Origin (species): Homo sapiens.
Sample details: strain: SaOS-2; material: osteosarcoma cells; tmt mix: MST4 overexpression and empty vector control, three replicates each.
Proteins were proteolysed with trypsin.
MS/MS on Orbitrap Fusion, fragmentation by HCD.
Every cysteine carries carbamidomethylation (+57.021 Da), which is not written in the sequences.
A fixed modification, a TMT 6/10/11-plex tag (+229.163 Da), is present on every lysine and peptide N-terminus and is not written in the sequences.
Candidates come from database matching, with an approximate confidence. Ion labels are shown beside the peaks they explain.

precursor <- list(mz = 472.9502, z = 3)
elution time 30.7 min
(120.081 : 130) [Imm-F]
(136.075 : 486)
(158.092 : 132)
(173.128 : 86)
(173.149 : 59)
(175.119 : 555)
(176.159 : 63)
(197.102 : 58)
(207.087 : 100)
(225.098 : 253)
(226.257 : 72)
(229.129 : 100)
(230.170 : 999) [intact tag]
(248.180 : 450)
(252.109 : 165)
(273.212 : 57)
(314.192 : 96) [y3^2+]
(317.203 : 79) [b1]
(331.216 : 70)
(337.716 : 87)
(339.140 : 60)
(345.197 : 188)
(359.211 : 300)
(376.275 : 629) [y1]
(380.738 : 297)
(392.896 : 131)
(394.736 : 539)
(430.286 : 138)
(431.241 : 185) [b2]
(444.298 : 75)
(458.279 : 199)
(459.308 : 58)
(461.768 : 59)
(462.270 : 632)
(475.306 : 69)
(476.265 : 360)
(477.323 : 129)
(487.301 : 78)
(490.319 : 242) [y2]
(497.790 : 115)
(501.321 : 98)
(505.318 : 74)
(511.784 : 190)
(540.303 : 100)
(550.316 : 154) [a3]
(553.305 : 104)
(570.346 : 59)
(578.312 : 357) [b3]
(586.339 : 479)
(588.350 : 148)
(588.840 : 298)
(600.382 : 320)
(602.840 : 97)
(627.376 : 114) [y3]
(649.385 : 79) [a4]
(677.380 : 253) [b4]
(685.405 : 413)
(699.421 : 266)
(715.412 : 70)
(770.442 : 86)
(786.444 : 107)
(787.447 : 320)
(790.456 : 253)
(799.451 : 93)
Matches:
#1 SNFVLHNK 99%
Chemical formula: C59[13C]8H107N15[15N]2O16 | Calculated mass: 1415.8291 Da | Precursor error: -0.2 ppm | Share of listed intensity explained: 25% | Bond coverage: 7 of 7 | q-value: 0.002 | From protein: Zinc finger protein 460 (ZNF460, Q14592) | Protein positions: 293-300 | Residues the ladder does not order: none